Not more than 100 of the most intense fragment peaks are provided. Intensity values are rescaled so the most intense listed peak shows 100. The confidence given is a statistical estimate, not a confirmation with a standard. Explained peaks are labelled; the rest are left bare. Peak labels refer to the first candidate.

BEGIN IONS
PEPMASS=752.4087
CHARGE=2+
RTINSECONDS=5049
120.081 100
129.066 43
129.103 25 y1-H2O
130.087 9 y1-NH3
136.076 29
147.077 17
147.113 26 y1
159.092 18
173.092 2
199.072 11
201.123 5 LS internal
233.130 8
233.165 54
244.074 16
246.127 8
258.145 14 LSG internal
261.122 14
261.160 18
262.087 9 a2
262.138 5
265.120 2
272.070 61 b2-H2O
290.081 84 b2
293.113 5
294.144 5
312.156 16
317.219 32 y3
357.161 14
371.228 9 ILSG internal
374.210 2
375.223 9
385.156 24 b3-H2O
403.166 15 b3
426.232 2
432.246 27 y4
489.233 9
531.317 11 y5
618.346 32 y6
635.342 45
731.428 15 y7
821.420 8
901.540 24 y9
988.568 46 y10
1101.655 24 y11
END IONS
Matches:
- EC(+57.02)ILSGLLSVDGLK (confident)
Mods: carbamidomethylation on C2
Chemical formula: C65H114N16O22S
Theoretical neutral mass: 1502.8014 Da
Share of listed intensity explained: 51%
Bonds covered: 10 of 13
Observed mass: 1502.803 Da
Order not fixed by the main ion series: E1-C2, G6-L7, G12-L13

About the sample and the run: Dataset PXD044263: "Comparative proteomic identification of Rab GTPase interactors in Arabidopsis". Species sampled: Arabidopsis thaliana. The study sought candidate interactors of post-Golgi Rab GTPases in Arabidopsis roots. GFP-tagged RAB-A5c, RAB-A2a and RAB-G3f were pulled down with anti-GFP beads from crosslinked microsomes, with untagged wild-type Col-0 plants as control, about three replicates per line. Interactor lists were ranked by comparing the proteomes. Sample conditions: strain: Col-0; material: roots; treatment: naphthyl acetic acid; dose: 5 µM; time: 3 days after treatment (17 days growth); medium: 0.3x Murashige and Skoog, 1% sucrose, liquid; extract: anti-GFP co-immunoprecipitation of crosslinked microsomes. Peptides were produced with trypsin as the protease. Acquisition was done on Q Exactive.